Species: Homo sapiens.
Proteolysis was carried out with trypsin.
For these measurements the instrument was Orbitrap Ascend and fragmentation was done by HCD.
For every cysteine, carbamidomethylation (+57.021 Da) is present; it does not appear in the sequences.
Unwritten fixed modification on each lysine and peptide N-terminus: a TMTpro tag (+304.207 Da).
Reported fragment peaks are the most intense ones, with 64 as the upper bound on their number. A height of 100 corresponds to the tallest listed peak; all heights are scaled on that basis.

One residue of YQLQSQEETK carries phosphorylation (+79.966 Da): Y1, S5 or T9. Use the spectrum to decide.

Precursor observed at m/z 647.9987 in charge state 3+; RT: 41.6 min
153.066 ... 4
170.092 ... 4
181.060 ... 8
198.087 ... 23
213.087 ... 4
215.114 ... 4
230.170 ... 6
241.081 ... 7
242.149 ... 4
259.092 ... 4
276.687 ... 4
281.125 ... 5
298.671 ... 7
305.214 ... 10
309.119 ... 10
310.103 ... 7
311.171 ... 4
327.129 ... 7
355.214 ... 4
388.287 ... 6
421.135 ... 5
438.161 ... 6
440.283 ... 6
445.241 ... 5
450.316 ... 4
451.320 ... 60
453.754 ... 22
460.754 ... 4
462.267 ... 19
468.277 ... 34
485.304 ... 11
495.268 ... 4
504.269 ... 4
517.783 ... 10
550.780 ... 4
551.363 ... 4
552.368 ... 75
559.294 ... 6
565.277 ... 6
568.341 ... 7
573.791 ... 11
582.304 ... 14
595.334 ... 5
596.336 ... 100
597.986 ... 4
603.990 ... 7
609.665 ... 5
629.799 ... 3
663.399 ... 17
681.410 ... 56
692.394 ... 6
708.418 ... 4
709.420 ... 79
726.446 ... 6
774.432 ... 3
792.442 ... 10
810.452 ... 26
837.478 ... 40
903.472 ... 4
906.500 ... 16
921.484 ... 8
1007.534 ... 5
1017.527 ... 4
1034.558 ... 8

Ion(s) b2 at 596.336, b3 at 709.420 and b4 at 837.478: match for S5, no match for Y1. y2 at 552.368, y3 at 681.410 and y4 at 810.452 will fit S5 but will not fit T9. Site = S5; peptide = YQLQS[+79.9663]QEETK.

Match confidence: almost certain, 99%
Fragment matches:
451.320 y1
552.368 y2
276.687 y2(2+)
681.410 y3
810.452 y4
468.277 b1
596.336 b2
709.420 b3
837.478 b4
663.399 y3-H2O
792.442 y4-H2O
921.484 y5-NH3
460.754 y5-H2O(2+)
1007.534 y6-H3PO4
504.269 y6-H3PO4(2+)
692.394 b3-NH3
906.500 b5-H3PO4
1034.558 b6-H3PO4
440.283 a1
568.341 a2
241.081 internal-EE-H2O
242.149 internal-QL
259.092 internal-EE
305.214 intact tag